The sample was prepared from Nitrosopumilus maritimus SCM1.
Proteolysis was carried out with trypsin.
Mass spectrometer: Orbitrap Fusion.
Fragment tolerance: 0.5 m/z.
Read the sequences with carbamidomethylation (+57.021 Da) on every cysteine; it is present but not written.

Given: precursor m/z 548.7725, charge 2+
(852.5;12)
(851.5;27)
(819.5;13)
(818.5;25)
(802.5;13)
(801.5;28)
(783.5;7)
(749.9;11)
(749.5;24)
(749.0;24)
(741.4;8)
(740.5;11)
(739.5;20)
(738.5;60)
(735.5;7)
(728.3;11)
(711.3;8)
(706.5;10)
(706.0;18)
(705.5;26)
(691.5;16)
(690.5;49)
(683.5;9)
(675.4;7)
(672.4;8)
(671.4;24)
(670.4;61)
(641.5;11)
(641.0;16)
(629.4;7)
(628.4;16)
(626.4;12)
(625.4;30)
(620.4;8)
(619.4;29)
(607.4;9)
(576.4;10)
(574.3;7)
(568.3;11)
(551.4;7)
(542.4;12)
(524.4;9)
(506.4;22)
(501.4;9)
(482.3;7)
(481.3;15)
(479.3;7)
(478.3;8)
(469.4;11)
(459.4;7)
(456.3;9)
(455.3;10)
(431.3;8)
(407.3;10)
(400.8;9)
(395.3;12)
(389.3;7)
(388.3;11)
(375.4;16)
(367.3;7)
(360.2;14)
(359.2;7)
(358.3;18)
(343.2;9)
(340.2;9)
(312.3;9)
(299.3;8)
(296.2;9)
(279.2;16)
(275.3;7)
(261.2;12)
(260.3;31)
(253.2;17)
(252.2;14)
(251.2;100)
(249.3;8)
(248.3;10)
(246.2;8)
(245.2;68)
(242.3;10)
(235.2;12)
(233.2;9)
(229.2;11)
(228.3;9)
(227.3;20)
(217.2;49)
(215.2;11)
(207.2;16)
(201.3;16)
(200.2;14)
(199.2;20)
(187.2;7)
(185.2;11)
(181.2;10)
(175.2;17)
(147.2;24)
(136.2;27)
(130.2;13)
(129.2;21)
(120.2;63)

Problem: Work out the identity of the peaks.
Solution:
y1 +K	147.2
y2 +L	260.3
y3 +D	375.4
y4 +M	506.4
y5 +L	619.4
y6 +A	690.5
y7 +Q	818.5
b2 +DY	279.2
b3 +Q	407.3
b4 +A	478.3
y1-H2O	129.2
y2-H2O	242.3
y3-NH3	358.3
y7-NH3	801.5
b5-NH3	574.3
a2	251.2
Imm-Y	136.2
y5 M+1	620.4
y6 M+1	691.5
y7-NH3 M+1	802.5
y7 M+1	819.5

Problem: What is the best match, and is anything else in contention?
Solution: DYQALMDLK (confident, 99%)

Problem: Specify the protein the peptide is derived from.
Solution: Leucine--tRNA ligase (leuS, A9A564), residues 318 to 326.